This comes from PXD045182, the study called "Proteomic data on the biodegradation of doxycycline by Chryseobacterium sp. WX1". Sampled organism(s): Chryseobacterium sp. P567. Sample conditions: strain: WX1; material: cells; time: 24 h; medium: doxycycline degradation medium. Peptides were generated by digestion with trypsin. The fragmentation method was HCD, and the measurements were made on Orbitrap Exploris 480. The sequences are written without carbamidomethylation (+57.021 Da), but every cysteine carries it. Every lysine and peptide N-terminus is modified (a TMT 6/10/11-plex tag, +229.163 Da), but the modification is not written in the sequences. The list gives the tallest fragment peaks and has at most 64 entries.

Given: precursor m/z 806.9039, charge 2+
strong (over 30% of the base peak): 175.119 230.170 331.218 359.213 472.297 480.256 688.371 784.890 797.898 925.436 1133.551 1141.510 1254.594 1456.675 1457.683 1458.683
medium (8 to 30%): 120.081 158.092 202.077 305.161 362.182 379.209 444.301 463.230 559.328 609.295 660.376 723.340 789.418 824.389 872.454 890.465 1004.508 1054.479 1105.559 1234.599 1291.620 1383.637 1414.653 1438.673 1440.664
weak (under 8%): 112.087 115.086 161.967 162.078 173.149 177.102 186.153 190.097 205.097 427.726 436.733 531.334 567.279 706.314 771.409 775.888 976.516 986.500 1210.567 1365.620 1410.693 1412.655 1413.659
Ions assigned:
175.119 y1
379.209 y3
480.256 y4
609.295 y5
723.340 y6
824.389 y7
925.436 y8
1054.479 y9
1141.510 y10
1254.594 y11
359.213 b1
472.297 b2
559.328 b3
688.371 b4
789.418 b5
890.465 b6
1004.508 b7
1133.551 b8
1234.599 b9
1291.620 b10
158.092 y1-NH3
305.161 y2-NH3
362.182 y3-NH3
706.314 y6-NH3
771.409 b5-H2O
872.454 b6-H2O
986.500 b7-H2O
331.218 a1
444.301 a2
531.334 a3
660.376 a4
976.516 a7
1105.559 a8
797.898 p-H2O(2+)
177.102 internal GF-CO
205.097 internal GF
112.087 R-NH3 immonium
120.081 F immonium
230.170 intact tag
Likeliest peptide: ELSETTNETGFR
Estimated probability: 99%
Other possibilities: n/a
Modified residues: only the fixed ones
Elemental formula: C65[13C]4H110N17[15N]O26
Calculated mass: 1611.7943 Da
Error: -0.7 ppm
Backbone bonds with an ion: 11 of 11
Protein: GNAT family N-acetyltransferase (EU348_10545, A0A411DMJ9)
Residues: 115-126
Observed mass: 1611.793 Da
Residues the ladder does not order: none